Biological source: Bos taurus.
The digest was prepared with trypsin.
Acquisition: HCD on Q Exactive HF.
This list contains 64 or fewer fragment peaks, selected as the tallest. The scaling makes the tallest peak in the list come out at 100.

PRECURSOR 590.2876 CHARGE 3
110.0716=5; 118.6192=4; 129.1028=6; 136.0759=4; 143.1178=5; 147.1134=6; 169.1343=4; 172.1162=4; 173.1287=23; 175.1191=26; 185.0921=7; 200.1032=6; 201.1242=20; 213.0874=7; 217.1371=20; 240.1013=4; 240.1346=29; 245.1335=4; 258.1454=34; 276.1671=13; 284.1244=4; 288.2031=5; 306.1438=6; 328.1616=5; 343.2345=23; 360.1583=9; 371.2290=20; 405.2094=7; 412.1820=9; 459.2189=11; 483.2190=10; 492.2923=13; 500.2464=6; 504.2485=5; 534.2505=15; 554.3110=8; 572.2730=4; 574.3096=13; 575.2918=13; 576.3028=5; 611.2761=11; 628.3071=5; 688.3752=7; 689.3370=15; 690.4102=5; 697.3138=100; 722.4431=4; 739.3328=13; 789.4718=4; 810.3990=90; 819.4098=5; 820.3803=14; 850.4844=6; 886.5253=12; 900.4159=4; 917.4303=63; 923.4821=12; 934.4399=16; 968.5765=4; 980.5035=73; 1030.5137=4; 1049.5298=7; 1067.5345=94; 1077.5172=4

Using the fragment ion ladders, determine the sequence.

The precursor ion (m/z 590.2876, charge 3+) has a neutral mass of 1767.841 Da.

y fragments, read from the C-terminus, starting with one water and one proton (19.018):
y1 175.1191: +156.1013 = R
y 574.3096: +399.1905 = an open gap
y 689.3370: +115.0274 = D
y 820.3803: +131.0433 = M
y 917.4303: +97.0500 = P
y 1030.5137: +113.0834 = L/I
Step from the last y ion to MH+: 738.33 = an open gap

With a proton (1.007) as the starting point, the b ladder from the N-terminus reads:
b2 213.0874: +212.0801 = tentatively D + P, order unknown
b3 284.1244: +71.0370 = A
b4 412.1820: +128.0576 = Q
b5 483.2190: +71.0370 = A
b6 611.2761: +128.0571 = Q
b7 739.3328: +128.0567 = Q

Putting the steps together: [212.0801]AQAQQLPMD[399.1905]R. This is not a full sequence. L = Leu or Ile.

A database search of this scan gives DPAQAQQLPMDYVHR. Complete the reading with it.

DP weighs 212.080, for the gap of 212.0801.
YVH weighs 399.191, for the gap of 399.1905.
The whole peptide comes to 1767.836 Da, against 1767.841 measured.

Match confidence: almost certain
Fragment assignments: 175.1191 -> y1, 574.3096 -> y4, 689.3370 -> y5, 820.3803 -> y6, 917.4303 -> y7, 459.2189 -> y7++, 1030.5137 -> y8, 213.0874 -> b2, 284.1244 -> b3, 412.1820 -> b4, 483.2190 -> b5, 611.2761 -> b6, 739.3328 -> b7, 185.0921 -> a2, 328.1616 -> internal QAQ, 110.0716 -> immonium H, 136.0759 -> immonium Y
Likely interfering peptide: ISGLIYEETR, 2+, precursor 590.81. Ions: 201.1242 -> b2, 258.1454 -> b3, 276.1671 -> y2, 371.2290 -> b4, 405.2094 -> y3, 534.2505 -> y4, 697.3138 -> y5, 810.3990 -> y6, 923.4821 -> y7, 980.5035 -> y8, 1067.5345 -> y9